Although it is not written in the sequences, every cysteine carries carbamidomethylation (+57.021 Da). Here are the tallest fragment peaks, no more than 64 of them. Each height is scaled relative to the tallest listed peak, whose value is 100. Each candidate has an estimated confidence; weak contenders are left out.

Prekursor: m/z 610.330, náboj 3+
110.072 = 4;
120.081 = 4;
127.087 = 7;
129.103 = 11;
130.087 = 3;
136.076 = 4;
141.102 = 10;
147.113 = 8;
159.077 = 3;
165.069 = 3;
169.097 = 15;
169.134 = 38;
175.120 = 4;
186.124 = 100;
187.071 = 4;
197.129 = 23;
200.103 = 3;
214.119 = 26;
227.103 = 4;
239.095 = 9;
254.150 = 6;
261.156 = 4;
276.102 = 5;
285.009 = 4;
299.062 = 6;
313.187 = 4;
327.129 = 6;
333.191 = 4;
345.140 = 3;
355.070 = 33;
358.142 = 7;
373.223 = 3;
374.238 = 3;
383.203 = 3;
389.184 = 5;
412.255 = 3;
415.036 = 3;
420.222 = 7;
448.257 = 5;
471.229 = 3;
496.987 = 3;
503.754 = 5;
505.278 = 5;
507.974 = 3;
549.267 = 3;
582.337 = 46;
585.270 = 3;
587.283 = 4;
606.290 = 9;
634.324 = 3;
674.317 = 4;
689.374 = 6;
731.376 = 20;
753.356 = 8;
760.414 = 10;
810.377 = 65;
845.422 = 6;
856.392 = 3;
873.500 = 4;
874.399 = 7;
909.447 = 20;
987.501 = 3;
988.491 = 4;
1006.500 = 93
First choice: (ac)-RLAARNVPVGFGESWK
Confidence: 99%
Close rivals: n/a
Molecular formula: C83H129N25O22 | Theoretical neutral mass: 1827.9744 Da | Intensity explained: 34% | Organism: Homo sapiens | Measured neutral mass: 1827.968 Da
Peak assignments: 1006.500: y9; 810.377: y7; 909.447: y8; 129.103: y1-H2O; 606.290: y5; 147.113: y1; 753.356: y6; 420.222: y3; 254.150: int PVG; 503.754: y9^2; 120.081: F immonium; 988.491: y9-H2O; 587.283: int PVGFGE; 333.191: y2; 130.087: y1-NH3; 549.267: y4
Further peaks fit a co-eluting peptide: M(ox)QLKPMEINPEMLNK (3+), giving 261.156: y2; 276.102: b2; 374.238: y3; 389.184: b3; 505.278: y4; 634.324: y5; 731.376: y6; 845.422: y7; 987.501: b8

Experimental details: The sample was prepared from Homo sapiens. Sample conditions: strain: HEK293T; material: cells; method: Q Exactive, data-dependent MS/MS. Ions fragmented via HCD.